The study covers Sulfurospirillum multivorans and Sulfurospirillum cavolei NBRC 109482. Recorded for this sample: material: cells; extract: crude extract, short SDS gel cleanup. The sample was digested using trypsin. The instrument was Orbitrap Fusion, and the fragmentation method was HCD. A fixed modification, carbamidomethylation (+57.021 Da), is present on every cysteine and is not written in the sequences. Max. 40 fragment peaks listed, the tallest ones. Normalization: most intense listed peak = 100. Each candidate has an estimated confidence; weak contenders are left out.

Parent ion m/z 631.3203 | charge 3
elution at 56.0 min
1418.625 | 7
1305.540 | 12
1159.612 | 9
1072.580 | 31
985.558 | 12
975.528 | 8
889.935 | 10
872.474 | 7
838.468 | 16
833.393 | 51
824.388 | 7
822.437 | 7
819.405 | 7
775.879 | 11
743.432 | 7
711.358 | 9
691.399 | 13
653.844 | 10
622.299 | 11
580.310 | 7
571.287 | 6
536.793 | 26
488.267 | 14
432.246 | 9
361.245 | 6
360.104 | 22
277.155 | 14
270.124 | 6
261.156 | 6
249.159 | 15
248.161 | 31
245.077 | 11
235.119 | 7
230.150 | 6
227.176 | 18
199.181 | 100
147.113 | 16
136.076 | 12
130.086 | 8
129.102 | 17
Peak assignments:
y1-H2O	129.10
y1-NH3	130.09
y1	147.11
a2	199.18
b2	227.18
y2-H2O	230.15
int PH	235.12
int DE	245.08
y2	248.16
int DED	360.10
y3	361.25
y9^2	488.27
y10^2	536.79
y11^2	580.31
y12^2	653.84
y7	691.40
y13^2	711.36
y14^2	775.88
y15-H2O^2	824.39
y15^2	833.39
y8	838.47
y16^2	889.94
y9	975.53
y10	1072.58
y11	1159.61
Sequence: LIDEDFSPHFSTAAITK
Match probability: 99%
Modified residues: none
Chemical formula: C86H130N20O28
Monoisotopic mass: 1890.9363 Da
Intensity explained: 77%
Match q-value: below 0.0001
Protein match: Oxidoreductase (SMUL_0968, A0AA86DZ10)
Organism: Sulfurospirillum multivorans
Observed mass: 1890.939 Da
Order not shown by the fragments: S11-A14